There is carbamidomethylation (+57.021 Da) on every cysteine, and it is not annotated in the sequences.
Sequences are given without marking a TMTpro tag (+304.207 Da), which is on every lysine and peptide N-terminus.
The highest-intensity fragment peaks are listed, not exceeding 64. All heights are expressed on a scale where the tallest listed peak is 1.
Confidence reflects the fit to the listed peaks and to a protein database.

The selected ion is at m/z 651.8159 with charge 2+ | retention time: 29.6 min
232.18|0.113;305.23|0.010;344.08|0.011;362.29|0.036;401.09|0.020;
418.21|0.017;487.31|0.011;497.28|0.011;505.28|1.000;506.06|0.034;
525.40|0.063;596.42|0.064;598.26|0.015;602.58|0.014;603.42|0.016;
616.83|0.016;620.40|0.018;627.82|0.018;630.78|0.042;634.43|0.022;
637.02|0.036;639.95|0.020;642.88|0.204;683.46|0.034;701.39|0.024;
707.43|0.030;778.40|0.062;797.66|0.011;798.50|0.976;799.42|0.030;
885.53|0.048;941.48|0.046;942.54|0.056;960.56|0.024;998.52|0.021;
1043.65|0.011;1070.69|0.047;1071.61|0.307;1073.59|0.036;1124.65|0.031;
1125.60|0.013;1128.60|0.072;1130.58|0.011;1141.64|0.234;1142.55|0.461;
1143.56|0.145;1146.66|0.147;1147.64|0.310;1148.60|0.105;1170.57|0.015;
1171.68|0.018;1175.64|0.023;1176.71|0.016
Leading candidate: GYASDSGEGR
Match confidence: 99%
Modifications: only the fixed ones | Formula: C47[13C]7H84N14[15N]2O21 | Theoretical neutral mass: 1301.6172 Da | Error: -0.0 ppm | Matched intensity: 61% | Source protein: Decarboxylating 6-phosphogluconate dehydrogenase (gnd, A0A5P2ASB5) | Position in protein: 230-239 | Taxon: Streptomyces venezuelae | Observed mass: 1301.617 Da | Order not fixed by the main ion series: none
Interpreted peaks:
232.18|0.113 "y2";305.23|0.010 "unknown";344.08|0.011 "unknown";362.29|0.036 "b1";401.09|0.020 "unknown";
418.21|0.017 "unknown";487.31|0.011 "y5-H2O";497.28|0.011 "unknown";505.28|1.000 "y5";506.06|0.034 "unknown";
525.40|0.063 "b2";596.42|0.064 "b3";598.26|0.015 "unknown";602.58|0.014 "unknown";603.42|0.016 "unknown";
616.83|0.016 "unknown";620.40|0.018 "unknown";627.82|0.018 "unknown";630.78|0.042 "unknown";634.43|0.022 "unknown";
637.02|0.036 "unknown";639.95|0.020 "unknown";642.88|0.204 "precursor-H2O^2+";683.46|0.034 "b4";701.39|0.024 "unknown";
707.43|0.030 "y7";778.40|0.062 "y8";797.66|0.011 "unknown";798.50|0.976 "b5";799.42|0.030 "b5 13C";
885.53|0.048 "b6";941.48|0.046 "y9";942.54|0.056 "b7";960.56|0.024 "unknown";998.52|0.021 "unknown";
1043.65|0.011 "unknown";1070.69|0.047 "unknown";1071.61|0.307 "b8";1073.59|0.036 "unknown";1124.65|0.031 "unknown";
1125.60|0.013 "unknown";1128.60|0.072 "b9";1130.58|0.011 "unknown";1141.64|0.234 "unknown";1142.55|0.461 "unknown";
1143.56|0.145 "unknown";1146.66|0.147 "unknown";1147.64|0.310 "unknown";1148.60|0.105 "unknown";1170.57|0.015 "unknown";
1171.68|0.018 "unknown";1175.64|0.023 "unknown";1176.71|0.016 "unknown"

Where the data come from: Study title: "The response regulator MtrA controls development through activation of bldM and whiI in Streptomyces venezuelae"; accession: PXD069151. The sample derives from Streptomyces venezuelae. Mycelium from 5-day agar colonies lysed (SDS, French press, boiling), methanol/chloroform precipitated, trypsin digested, TMT16plex (12 channels) labelled, pooled, high-pH reversed-phase fractionated, analysed on Orbitrap Eclipse with RTS. Recorded for this sample: strain: NRRL B-65442; material: mycelium from agar colonies; time: 5 days; mixed channels: wild type and mtrA deletion, each on MYM agar and R2YE agar; genome: NZ_CP018074.1. The digestion used trypsin. Spectra from Orbitrap Eclipse, fragmentation method CID. Fragment m/z values are accurate only to about 0.5.